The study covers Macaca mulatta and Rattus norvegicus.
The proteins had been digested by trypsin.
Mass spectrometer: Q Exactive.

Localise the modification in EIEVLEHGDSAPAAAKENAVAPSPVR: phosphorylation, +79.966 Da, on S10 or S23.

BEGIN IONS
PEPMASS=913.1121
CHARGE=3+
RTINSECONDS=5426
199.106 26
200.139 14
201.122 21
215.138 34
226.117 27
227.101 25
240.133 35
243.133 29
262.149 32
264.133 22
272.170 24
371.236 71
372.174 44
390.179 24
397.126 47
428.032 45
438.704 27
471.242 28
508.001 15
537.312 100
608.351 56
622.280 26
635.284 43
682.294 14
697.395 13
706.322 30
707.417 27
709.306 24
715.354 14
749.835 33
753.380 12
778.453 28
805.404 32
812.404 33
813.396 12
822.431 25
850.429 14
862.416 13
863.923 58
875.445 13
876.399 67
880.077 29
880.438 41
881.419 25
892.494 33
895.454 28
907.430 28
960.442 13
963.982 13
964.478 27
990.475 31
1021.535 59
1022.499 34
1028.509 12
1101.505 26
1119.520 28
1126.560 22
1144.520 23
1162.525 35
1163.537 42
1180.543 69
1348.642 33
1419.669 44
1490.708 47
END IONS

Take b11 at 1180.543, b14 at 1419.669 and b15 at 1490.708: this evidence fits S23 and not S10. The peptide is EIEVLEHGDSAPAAAKENAVAPS[+79.9663]PVR; the site is S23.

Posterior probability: 0.98
Identified fragments: 200.139 is internal AK; 215.138 is a2; 240.133 is internal APA; 243.133 is b2; 371.236 is y3; 372.174 is b3; 471.242 is b4; 537.312 is y5-H3PO4; 608.351 is y6-H3PO4; 635.284 is y5; 706.322 is y6; 707.417 is y7-H3PO4; 778.453 is y8-H3PO4; 805.404 is y7; 822.431 is a7; 850.429 is b7; 880.438 is precursor-H3PO4+++; 892.494 is y9-H3PO4; 895.454 is y19-H3PO4++; 907.430 is precursor-NH3+++; 963.982 is y20-H3PO4++; 964.478 is y20-H3PO4++ iso1; 990.475 is y9; 1021.535 is y10-H3PO4; 1028.509 is y21-H3PO4++; 1101.505 is y10-H2O; 1119.520 is y10; 1162.525 is b11-H2O; 1163.537 is b11-H2O iso1; 1180.543 is b11; 1348.642 is b13; 1419.669 is b14; 1490.708 is b15